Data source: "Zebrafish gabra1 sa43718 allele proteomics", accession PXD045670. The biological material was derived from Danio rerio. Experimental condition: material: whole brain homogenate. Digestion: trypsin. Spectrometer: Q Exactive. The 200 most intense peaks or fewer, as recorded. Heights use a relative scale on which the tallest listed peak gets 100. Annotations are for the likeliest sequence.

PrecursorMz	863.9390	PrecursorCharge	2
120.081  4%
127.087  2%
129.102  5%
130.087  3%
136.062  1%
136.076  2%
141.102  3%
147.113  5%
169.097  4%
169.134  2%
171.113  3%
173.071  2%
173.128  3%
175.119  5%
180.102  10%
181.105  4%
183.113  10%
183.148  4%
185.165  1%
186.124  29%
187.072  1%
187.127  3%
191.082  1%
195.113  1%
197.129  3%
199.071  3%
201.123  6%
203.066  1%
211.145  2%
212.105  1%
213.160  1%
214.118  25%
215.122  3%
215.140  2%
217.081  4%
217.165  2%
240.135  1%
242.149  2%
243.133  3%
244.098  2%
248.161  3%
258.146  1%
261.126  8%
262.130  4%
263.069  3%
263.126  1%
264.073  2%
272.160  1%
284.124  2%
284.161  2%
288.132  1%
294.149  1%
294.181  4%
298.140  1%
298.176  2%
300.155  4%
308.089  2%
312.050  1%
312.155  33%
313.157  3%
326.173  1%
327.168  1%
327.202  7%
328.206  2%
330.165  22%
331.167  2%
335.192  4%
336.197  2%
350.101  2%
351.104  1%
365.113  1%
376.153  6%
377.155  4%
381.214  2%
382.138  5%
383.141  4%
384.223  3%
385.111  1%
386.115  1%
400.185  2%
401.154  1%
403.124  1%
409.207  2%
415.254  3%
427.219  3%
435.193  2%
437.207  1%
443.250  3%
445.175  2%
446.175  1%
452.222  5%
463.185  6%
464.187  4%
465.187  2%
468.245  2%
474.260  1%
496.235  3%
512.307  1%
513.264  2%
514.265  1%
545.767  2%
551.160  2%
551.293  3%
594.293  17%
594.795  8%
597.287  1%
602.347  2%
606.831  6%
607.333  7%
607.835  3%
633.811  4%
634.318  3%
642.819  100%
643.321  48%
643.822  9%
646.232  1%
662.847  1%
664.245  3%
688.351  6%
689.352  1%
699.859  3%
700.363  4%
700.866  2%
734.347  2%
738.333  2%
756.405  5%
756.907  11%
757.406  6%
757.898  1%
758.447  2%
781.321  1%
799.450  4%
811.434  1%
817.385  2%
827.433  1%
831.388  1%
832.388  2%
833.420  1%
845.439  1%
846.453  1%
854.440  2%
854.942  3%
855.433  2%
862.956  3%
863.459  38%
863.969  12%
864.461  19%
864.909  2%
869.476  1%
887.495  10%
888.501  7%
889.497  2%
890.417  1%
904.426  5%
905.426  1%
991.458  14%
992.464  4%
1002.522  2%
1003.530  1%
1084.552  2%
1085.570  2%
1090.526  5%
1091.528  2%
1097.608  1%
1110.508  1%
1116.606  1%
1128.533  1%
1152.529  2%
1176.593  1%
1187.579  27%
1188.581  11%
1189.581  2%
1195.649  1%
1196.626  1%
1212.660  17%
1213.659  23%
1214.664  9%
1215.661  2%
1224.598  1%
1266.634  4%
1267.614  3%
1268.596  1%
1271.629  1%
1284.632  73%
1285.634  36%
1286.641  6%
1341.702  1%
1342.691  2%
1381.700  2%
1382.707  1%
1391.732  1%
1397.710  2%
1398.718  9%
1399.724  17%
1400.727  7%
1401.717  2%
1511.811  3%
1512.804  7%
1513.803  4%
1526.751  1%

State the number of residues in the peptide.
Number of residues: 16.

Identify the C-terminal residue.
R = arginine.

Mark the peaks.
y1 175.119, y4 452.222, y5 551.293, y6 688.351, y8 904.426, y9 991.458, y9^2+ 496.235, y10 1090.526, y10^2+ 545.767, y11 1187.579, y11^2+ 594.293, y12 1284.632, y12^2+ 642.819, y13 1397.710, y14 1526.751, b2 201.123, b3 330.165, b4 443.250, b11 1176.593, y12-NH3 1267.614, y12-H2O^2+ 633.811, b2-H2O 183.113, b3-H2O 312.155, a2 173.128, a4 415.254, parent-H2O^2+ 854.942, parent-NH3^2+ 855.433, internal-PV-CO 169.134, internal-LP-CO 183.148, internal-PP 195.113, internal-PV 197.129, internal-SE-H2O 199.071, internal-LP 211.145, internal-VGG 214.118, internal-EL-CO 215.140, internal-SE 217.081, internal-EL 243.133, internal-PVS 284.161, internal-PPV 294.181, internal-PPVS 381.214, internal-SELP 427.219, internal-PPVSS 468.245, internal-PPVSSE 597.287, immonium Y 136.076, internal-VGG M+1 215.122, b3-H2O M+1 313.157, b3 M+1 331.167, y11^2+ M+1 594.795, y12-H2O^2+ M+1 634.318, y12^2+ M+1 643.321, y12^2+ M+2 643.822, y6 M+1 689.352, y8 M+1 905.426, y9 M+1 992.464, y10 M+1 1091.528, y11 M+1 1188.581, y11 M+2 1189.581, y12 M+1 1285.634, y12 M+2 1286.641

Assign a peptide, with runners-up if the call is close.
ISELPPVSSEHVGGYR (very strong, 99%)

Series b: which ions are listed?
b2, b3, b4 and b11.

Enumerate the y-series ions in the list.
y1, y4, y5, y6, y8, y9, y10, y11, y12, y13 and y14.

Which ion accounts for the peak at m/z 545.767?
m/z 545.767 is y10^2+: the last 10 residues (VSSEHVGGYR), charge 2+.